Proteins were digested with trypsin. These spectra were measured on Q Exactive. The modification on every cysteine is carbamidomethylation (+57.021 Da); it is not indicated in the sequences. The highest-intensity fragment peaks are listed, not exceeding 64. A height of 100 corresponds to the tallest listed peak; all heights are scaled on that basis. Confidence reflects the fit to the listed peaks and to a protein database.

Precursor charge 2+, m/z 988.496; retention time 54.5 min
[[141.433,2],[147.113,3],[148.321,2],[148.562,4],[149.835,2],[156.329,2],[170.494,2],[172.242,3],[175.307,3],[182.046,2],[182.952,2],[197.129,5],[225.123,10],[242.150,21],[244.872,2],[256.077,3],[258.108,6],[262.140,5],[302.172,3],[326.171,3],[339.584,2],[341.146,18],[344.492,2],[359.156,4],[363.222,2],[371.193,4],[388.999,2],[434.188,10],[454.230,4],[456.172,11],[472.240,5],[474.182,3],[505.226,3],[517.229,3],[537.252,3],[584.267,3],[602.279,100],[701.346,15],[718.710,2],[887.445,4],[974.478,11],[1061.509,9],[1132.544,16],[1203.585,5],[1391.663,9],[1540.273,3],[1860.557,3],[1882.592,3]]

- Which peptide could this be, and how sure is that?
  IQETLSTAASSSVVPAGDDK
Match confidence: secure

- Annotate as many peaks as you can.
  y1: 147.11
VP internal: 197.13
b2-17: 225.12
b2: 242.15
QE internal: 258.11
y2: 262.14
TLS internal: 302.17
PAGD internal: 341.15
y3-18: 359.16
b3: 371.19
y4: 434.19
b4-18: 454.23
PAGDD internal: 456.17
b4: 472.24
y5: 505.23
y6-18: 584.27
y6: 602.28
y7: 701.35
y9: 887.45
y10: 974.48
y11: 1061.51
y12: 1132.54
y13: 1203.59
y15: 1391.66

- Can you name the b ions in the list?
  b2, b3 and b4.

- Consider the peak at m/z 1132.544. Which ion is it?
  For m/z 1132.544, the assignment is y12: the last 12 residues (ASSSVVPAGDDK), charge 1+.

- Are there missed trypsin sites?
  It has none.

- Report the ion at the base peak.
  m/z 602.279, ion y6, the last 6 residues (PAGDDK), charge 1+.